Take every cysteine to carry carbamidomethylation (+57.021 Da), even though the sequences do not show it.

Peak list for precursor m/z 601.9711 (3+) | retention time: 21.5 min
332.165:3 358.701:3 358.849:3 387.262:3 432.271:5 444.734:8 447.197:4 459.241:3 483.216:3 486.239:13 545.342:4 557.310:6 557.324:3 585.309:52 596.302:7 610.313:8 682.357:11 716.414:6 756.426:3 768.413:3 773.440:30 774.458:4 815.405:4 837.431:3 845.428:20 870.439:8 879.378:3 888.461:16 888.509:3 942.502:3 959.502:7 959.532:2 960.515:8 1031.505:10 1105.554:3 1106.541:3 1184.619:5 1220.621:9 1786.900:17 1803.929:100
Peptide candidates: {"AREEVPYAN[Deamidated]GNGLKER": 0.99}
Mods: deamidation on N9
Elemental formula: C76H122N24O27
Calculated monoisotopic mass: 1802.8911 Da
Mass error: +0.2 ppm
Matched intensity: 54%
Backbone bonds with an ion: 9 of 15
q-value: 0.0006
From protein: Serine/arginine-rich splicing factor RSZ22 (RSZ22, O81126)
Taxon: Arabidopsis thaliana
Precursor neutral mass: 1802.891 Da
Explained peaks: 585.309 -> b5, 773.440 -> y7, 845.428 -> b7, 888.461 -> y8, 486.239 -> b4, 682.357 -> b6, 1031.505 -> b9, 444.734 -> y8^2, 870.439 -> y8-H2O, 610.313 -> y11^2, 959.502 -> y9, 596.302 -> precursor-NH3^3, 716.414 -> y6, 557.310 -> a5, 815.405 -> b15^2, 545.342 -> y4, 332.165 -> int. PYA, 358.701 -> y6^2, 1105.554 -> y10-NH3

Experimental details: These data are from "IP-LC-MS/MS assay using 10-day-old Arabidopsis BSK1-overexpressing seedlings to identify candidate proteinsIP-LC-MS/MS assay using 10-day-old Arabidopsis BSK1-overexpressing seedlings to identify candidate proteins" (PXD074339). Source organism: Arabidopsis thaliana. Recorded for this sample: material: seedlings; time: 10 days; extract: anti-GFP immunoprecipitation. Proteins were cut into peptides with trypsin. These are CID spectra acquired on timsTOF Pro.